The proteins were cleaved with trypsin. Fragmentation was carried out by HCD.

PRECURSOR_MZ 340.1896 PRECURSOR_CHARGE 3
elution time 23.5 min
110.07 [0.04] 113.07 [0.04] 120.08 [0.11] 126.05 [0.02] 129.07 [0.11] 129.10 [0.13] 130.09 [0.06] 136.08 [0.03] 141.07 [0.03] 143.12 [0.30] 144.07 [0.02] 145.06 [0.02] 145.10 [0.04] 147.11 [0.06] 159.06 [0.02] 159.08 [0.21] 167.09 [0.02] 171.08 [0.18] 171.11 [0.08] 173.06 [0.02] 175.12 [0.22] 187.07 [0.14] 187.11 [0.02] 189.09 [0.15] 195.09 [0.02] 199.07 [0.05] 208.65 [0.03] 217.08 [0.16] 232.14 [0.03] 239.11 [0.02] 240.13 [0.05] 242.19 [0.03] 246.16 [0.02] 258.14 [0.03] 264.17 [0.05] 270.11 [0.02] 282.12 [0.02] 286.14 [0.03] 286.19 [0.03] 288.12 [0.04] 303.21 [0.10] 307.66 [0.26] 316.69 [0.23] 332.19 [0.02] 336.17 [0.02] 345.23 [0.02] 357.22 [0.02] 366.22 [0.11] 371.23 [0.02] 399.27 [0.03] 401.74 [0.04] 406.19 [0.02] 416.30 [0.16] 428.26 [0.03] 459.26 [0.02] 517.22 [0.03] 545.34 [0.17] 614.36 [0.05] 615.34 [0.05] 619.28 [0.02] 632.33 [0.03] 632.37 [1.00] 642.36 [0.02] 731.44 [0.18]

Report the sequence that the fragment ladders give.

The precursor at m/z 340.1896 with charge 3+ has a neutral mass of 1017.547 Da.

Here is the y series, read from the C-terminus and starting from water plus a proton (19.018):
y1 175.12: +156.10 = R
y2 303.21: +128.09 = K
y3 416.30: +113.09 = L/I
y4 545.34: +129.04 = E
y5 632.37: +87.03 = S
y6 731.44: +99.07 = V
Beyond the last y ion, up to the whole peptide (MH+): 287.11 = perhaps T + W (order unknown)

b ions, from the N-terminus, starting at a proton (1.007):
b2 217.08: +216.07 = perhaps D + T, or E + S (order unknown)
b3 288.12: +71.04 = A

Sequence with mass gaps: <gap 216.07>AVSELKR. Each L may be isoleucine.

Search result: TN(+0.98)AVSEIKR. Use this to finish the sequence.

The gap of 216.07 is TN(+0.98), calculated 216.075.
Calculated mass 1017.545 Da; observed 1017.547 Da.

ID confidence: 0.99
Peak annotations: y5 (632.37), int AV-CO (143.12), y5++ (316.69), y1 (175.12), int N(+0.98)A-CO (159.08), y6 (731.44), y4 (545.34), b2 (217.08), y3 (416.30), a2 (189.09), int N(+0.98)A (187.07), y6++ (366.22), y2 (303.21), int AV (171.11), b2-H2O (199.07), y4-H2O++ (264.17), y5-H2O (614.36), int AVS-H2O (240.13), y5-NH3 (615.34), b3 (288.12), y7++ (401.74), y2-NH3 (286.19), y3++ (208.65), int AVS (258.14), y3-NH3 (399.27), int IK (242.19), int N(+0.98)AV (286.14), y8++ (459.26), int VS (187.11), b3-H2O (270.11), y6-H2O++ (357.22), int EIK (371.23)